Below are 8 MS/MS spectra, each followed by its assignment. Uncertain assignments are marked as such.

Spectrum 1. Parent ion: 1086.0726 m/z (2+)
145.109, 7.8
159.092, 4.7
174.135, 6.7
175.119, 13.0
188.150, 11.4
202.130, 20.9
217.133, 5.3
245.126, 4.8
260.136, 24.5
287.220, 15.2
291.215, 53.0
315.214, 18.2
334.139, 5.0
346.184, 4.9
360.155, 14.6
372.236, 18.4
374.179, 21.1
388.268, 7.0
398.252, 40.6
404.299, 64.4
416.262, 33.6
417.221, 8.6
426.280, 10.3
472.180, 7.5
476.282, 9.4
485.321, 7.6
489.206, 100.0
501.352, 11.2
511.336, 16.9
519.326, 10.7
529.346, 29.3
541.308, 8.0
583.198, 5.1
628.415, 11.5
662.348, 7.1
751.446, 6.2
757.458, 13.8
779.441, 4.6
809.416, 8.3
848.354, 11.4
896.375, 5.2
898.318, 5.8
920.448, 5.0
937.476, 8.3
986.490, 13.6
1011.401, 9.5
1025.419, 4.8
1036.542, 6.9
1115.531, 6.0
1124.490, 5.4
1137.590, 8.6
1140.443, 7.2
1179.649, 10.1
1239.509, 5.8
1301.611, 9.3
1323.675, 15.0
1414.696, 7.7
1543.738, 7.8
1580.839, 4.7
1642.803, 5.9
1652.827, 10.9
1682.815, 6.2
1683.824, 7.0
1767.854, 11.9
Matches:
  [iTRAQ4plex]-GLTLVELWEGSSVDDIK[iTRAQ4plex] with a sodium ion in place of a proton (+21.982 Da); the site is not settled, 90%
Annotated peaks: y1 (291.215), y2 (404.299), y3 (519.326), y9 (1115.531), y10 (1301.611), y11 (1414.696), y12 (1543.738), y13 (1642.803), b1 (202.130), b2 (315.214), b3 (416.262), b4 (529.346), b5 (628.415), b6 (757.458), b14 (1652.827), b15 (1767.854), b3-H2O (398.252), b4-H2O (511.336), a1 (174.135), a2 (287.220), a3 (388.268), a4 (501.352), imm W (159.092), intact tag (145.109)

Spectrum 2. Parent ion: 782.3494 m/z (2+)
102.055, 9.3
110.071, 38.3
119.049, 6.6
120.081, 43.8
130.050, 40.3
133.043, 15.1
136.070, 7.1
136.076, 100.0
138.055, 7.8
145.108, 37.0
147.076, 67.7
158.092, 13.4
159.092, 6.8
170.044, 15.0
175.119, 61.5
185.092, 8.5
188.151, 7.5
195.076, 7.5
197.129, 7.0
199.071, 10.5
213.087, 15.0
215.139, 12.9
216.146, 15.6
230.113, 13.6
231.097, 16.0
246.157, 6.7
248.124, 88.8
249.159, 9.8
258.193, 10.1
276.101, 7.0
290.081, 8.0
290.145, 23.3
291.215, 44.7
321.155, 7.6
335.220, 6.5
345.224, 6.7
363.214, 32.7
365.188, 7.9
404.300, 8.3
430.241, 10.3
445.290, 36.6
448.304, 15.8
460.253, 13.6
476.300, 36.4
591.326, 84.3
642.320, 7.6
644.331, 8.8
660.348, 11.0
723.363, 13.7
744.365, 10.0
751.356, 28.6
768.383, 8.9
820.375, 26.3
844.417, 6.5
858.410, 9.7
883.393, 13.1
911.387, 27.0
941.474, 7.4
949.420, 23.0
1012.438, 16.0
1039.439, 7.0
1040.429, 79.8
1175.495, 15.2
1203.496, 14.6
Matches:
  [iTRAQ4plex]-AFLDC[Carbamidomethyl]C[Carbamidomethyl]EYITQ, 99%
Annotated peaks: y1 (147.076), y2 (248.124), b1 (216.146), b2 (363.214), b3 (476.300), b4 (591.326), b5 (751.356), b6 (911.387), b7 (1040.429), b8 (1203.496), y1-NH3 (130.050), y2-H2O (230.113), y2-NH3 (231.097), a1 (188.151), a2 (335.220), a3 (448.304), a5 (723.363), a6 (883.393), a7 (1012.438), a8 (1175.495), IT-H2O internal (197.129), IT internal (215.139), C[Carbamidomethyl]E internal (290.081), imm E (102.055), imm F (120.081), imm C(cam) (133.043), imm Y (136.076), intact tag (145.108)

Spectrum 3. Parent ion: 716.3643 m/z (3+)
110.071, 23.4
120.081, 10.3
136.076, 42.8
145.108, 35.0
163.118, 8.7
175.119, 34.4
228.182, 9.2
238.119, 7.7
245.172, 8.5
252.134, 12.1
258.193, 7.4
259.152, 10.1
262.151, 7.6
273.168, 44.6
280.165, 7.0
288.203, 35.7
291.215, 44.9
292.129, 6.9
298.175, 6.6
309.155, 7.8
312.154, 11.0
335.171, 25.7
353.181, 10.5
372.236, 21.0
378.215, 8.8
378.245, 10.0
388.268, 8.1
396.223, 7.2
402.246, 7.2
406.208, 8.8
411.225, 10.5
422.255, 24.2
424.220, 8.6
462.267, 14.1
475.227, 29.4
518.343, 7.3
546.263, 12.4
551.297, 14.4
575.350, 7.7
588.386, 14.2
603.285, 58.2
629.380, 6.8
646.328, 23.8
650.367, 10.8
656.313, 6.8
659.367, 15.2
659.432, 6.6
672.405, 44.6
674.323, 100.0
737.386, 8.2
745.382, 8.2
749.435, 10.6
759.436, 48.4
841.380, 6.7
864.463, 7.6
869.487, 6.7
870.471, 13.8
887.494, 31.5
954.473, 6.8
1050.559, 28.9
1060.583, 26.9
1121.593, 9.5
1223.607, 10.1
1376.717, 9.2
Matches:
  [iTRAQ4plex]-NTN[Deamidated]AGAPPGTAYQSPLSLSR, 90%
  [iTRAQ4plex]-N[Deamidated]TNAGAPPGTAYQSPLSLSR, 10%
Same sequence; the site is what is uncertain.
Annotated peaks, assuming the first: y1 (175.119), y2 (262.151), y4 (462.267), y5 (575.350), y6 (672.405), y7 (759.436), y8 (887.494), y9 (1050.559), y10 (1121.593), y13 (1376.717), y14++ (737.386), b1 (259.152), b3 (475.227), b4 (546.263), b5 (603.285), b6 (674.323), y8-H2O (869.487), y8-NH3 (870.471), b6-H2O (656.313), a6 (646.328), PPG internal (252.134), SPL-H2O internal (280.165), YQ internal (292.129), SPL internal (298.175), PPGT internal (353.181), PPGTA internal (424.220), imm Y (136.076), intact tag (145.108)

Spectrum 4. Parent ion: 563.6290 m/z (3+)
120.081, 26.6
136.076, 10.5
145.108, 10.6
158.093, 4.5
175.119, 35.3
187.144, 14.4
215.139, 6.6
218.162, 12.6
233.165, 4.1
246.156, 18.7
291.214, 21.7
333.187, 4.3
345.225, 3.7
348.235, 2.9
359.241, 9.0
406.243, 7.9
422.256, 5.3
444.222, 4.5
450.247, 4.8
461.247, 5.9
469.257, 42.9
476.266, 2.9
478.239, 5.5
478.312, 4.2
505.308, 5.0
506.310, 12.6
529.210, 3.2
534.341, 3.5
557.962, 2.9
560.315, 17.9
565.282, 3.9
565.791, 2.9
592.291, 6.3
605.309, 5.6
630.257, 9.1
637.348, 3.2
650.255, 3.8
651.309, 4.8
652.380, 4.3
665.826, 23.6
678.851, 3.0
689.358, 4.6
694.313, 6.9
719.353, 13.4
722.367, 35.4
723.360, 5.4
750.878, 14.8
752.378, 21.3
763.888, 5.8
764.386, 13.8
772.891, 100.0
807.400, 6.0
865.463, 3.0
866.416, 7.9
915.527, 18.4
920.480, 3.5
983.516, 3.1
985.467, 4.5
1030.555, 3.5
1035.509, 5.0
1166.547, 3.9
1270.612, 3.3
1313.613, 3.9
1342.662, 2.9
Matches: no confident match

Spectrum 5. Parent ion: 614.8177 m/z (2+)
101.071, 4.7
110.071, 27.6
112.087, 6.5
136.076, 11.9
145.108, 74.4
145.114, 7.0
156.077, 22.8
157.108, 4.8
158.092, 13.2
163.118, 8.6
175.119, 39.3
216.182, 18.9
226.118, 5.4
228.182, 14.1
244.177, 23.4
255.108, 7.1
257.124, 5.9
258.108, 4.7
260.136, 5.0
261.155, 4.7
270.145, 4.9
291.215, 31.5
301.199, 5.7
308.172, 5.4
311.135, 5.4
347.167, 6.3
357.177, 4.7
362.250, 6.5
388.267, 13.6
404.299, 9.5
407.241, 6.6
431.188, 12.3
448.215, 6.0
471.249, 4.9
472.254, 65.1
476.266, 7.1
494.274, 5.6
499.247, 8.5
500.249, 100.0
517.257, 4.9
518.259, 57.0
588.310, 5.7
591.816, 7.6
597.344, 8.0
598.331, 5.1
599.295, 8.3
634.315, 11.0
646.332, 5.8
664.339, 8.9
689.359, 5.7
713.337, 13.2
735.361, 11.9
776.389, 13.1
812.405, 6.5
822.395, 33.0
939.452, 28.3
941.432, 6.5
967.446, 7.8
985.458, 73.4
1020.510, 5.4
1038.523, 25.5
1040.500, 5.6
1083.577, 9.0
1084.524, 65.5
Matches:
  [iTRAQ4plex]-VYSTSVTGS[Formyl]R, 85%
Annotated peaks: y1 (175.119), y3 (347.167), y4 (448.215), y6 (634.315), y7 (735.361), y8 (822.395), y9 (985.458), b1 (244.177), b2 (407.241), b3 (494.274), y1-H2O (157.108), y1-NH3 (158.092), y4-NH3 (431.188), y9-H2O (967.446), b3-H2O (476.266), b5-H2O (664.339), a1 (216.182), imm R-NH3 (112.087), imm Y (136.076), intact tag (145.108)

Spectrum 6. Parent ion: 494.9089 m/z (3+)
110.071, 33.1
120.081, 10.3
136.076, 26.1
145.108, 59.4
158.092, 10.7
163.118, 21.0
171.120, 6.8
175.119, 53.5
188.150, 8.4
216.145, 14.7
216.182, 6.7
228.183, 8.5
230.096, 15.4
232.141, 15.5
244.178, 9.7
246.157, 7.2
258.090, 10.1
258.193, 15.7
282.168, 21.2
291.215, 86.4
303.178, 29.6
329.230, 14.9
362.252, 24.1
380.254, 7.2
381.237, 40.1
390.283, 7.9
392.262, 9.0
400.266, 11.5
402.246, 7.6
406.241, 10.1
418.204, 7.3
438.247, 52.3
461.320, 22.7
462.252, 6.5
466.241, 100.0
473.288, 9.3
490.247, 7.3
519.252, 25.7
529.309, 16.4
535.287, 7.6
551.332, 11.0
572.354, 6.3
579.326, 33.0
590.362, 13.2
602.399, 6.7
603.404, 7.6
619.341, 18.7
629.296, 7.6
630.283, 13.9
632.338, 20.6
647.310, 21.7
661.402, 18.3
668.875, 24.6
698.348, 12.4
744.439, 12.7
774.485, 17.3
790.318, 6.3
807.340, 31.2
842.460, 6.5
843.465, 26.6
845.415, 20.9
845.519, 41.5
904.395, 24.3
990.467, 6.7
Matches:
  [iTRAQ4plex]-SAYIPC[Carbamidomethyl]QTQDR, 99%
Annotated peaks: y1 (175.119), y3 (418.204), y4 (519.252), y5 (647.310), y6 (807.340), y7 (904.395), b1 (232.141), b2 (303.178), b3 (466.241), b4 (579.326), y1-NH3 (158.092), y5-H2O (629.296), y5-NH3 (630.283), y6-NH3 (790.318), a3 (438.247), a4 (551.332), imm Y (136.076), intact tag (145.108)

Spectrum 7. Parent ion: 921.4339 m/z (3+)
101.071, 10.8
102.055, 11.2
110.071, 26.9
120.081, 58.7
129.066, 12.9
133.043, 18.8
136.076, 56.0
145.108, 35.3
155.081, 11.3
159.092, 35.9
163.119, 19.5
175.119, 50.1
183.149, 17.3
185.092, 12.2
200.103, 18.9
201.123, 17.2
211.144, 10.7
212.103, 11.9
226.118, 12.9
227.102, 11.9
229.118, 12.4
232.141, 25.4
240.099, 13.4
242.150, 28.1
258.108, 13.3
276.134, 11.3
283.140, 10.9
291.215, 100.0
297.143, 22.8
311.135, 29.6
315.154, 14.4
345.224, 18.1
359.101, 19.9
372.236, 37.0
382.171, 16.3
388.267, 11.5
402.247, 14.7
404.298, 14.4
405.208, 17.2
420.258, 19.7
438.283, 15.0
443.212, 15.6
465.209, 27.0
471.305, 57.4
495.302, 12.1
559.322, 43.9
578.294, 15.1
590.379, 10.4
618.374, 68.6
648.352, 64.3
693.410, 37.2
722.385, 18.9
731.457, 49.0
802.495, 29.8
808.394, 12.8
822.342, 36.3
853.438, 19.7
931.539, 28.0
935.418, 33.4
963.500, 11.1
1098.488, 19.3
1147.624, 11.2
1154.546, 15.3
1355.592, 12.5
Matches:
  [iTRAQ4plex]-VQVFLAEC[Carbamidomethyl]DTVEQYIC[Carbamidomethyl]QETER picked at isotope +1, 99%
Annotated peaks: y1 (175.119), y3 (405.208), y6 (822.342), y7 (935.418), y8 (1098.488), y10 (1355.592), b2 (372.236), b3 (471.305), b4 (618.374), b5 (731.457), b6 (802.495), b7 (931.539), a4 (590.379), imm Q (101.071), imm E (102.055), imm F (120.081), imm C(cam) (133.043), imm Y (136.076), intact tag (145.108)

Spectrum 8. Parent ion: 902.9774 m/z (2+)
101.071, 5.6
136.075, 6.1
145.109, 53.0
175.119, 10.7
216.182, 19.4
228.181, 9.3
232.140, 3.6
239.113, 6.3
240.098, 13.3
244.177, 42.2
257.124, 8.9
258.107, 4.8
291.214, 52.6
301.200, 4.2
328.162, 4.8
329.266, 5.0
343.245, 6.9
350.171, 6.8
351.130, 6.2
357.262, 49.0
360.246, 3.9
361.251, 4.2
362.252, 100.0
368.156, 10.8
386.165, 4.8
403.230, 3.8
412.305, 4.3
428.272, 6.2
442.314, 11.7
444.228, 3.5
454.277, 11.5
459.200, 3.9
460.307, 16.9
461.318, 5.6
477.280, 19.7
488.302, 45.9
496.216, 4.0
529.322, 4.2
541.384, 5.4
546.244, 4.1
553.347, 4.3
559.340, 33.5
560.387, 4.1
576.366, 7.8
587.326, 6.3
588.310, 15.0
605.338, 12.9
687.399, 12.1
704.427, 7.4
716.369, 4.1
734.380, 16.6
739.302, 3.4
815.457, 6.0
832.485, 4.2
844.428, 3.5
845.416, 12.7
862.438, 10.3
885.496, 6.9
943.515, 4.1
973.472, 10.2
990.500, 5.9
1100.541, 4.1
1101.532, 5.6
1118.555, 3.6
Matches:
  [iTRAQ4plex]-VLMAQQQQEQN[Deamidated]AK[iTRAQ4plex], 99%
Annotated peaks: y1 (291.214), y2 (362.252), y3 (477.280), y4 (605.338), y5 (734.380), y6 (862.438), y7 (990.500), y8 (1118.555), b1 (244.177), b2 (357.262), b3 (488.302), b4 (559.340), b5 (687.399), b6 (815.457), b7 (943.515), y4-H2O (587.326), y4-NH3 (588.310), y5-H2O (716.369), y6-H2O (844.428), y6-NH3 (845.416), y7-NH3 (973.472), y8-H2O (1100.541), y8-NH3 (1101.532), a1 (216.182), a2 (329.266), a3 (460.307), QE-H2O internal (240.098), QQ internal (257.124), QE internal (258.107), AQQ internal (328.162), QQE-H2O internal (368.156), QQE internal (386.165), LMAQ internal (444.228), MAQQ internal (459.200), imm Q (101.071), intact tag (145.109)

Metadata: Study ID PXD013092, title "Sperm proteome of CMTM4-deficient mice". The sample under study is from Mus musculus. The sample: material: sperm; itraq mix: Cmtm4 knockout and wild type. Digestion enzyme: trypsin. Mass spectrometer: Q Exactive.